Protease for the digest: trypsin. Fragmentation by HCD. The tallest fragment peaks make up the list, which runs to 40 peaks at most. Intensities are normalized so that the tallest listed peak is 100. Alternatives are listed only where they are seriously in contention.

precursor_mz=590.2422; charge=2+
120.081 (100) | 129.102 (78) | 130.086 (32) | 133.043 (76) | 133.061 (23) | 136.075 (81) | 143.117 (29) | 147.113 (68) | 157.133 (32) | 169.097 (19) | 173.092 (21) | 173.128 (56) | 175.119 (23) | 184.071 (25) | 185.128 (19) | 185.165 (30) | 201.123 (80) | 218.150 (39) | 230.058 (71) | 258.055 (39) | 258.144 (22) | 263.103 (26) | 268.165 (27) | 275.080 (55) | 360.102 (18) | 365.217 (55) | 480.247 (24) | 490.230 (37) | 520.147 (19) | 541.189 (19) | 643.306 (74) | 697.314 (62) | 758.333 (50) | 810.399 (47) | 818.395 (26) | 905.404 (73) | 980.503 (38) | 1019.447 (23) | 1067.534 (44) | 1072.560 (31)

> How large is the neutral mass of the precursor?
The value is 1178.470 Da, the product of (m/z − 1.00728) and 2.

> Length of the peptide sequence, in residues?
9 residues in total.

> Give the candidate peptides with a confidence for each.
C[+57.0215]NFDYDFAK (prob. 99%)

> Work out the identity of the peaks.
120.081 → immonium F
129.102 → y1-H2O
130.086 → y1-NH3
133.043 → a1
136.075 → immonium Y
147.113 → y1
201.123 → y2-NH3
218.150 → y2
258.055 → b2-NH3
263.103 → int. FD
275.080 → b2
365.217 → y3
480.247 → y4
520.147 → b4-NH3
541.189 → int. FDYD
643.306 → y5
758.333 → y6
905.404 → y7
1019.447 → y8
Probable co-eluting peptide: ISGLIYEETR (2+, m/z 590.81): y1 175.119, b3 258.144, y5 697.314, y6 810.399, y8 980.503, y9 1067.534